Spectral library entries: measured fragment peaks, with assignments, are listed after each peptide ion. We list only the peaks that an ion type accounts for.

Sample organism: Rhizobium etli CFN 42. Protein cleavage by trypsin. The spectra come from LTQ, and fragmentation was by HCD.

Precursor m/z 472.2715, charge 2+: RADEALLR
[
112.09 = 10.0 R-NH3 immonium
157.11 = 9.5 y1-H2O
158.09 = 17.7 y1-NH3
173.09 = 20.1 internal EA-CO
175.12 = 100.0 y1
201.09 = 8.5 internal EA
271.18 = 21.0 y2-NH3
343.17 = 35.8 b3
455.30 = 12.3 y4-NH3
463.76 = 89.1 p-NH3++
543.26 = 19.4 b5
601.37 = 34.9 y5
628.34 = 9.7 a6
639.31 = 8.4 b6-NH3
656.34 = 50.1 b6
716.39 = 17.1 y6
741.43 = 21.3 a7
769.42 = 32.8 b7
787.43 = 29.7 y7
]
Assignment confidence: 99%

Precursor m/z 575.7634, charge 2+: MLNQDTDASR
[
158.09 = 1.8 y1-NH3
175.12 = 29.7 y1
217.14 = 100.0 a2
228.14 = 5.3 internal LN
243.11 = 9.4 internal NQ
245.13 = 19.1 b2
262.15 = 6.6 y2
288.12 = 3.6 internal TDA
333.19 = 17.8 y3
358.14 = 1.9 internal NQD
359.18 = 9.6 b3
387.68 = 4.4 y7-H2O++
445.19 = 2.2 y8-NH3++
448.22 = 8.6 y4
453.70 = 6.0 y8++
510.24 = 3.7 y9++
549.27 = 24.7 y5
646.28 = 3.5 y6-H2O
664.29 = 46.6 y6
774.34 = 4.1 y7-H2O
775.33 = 10.6 y7-NH3
792.35 = 26.0 y7
871.36 = 2.1 b8-H2O
872.35 = 1.9 b8-NH3
888.38 = 3.5 y8-H2O
889.37 = 20.0 b8
906.40 = 93.3 y8
1002.45 = 5.5 y9-NH3
1019.48 = 14.2 y9
]
Assignment confidence: 99%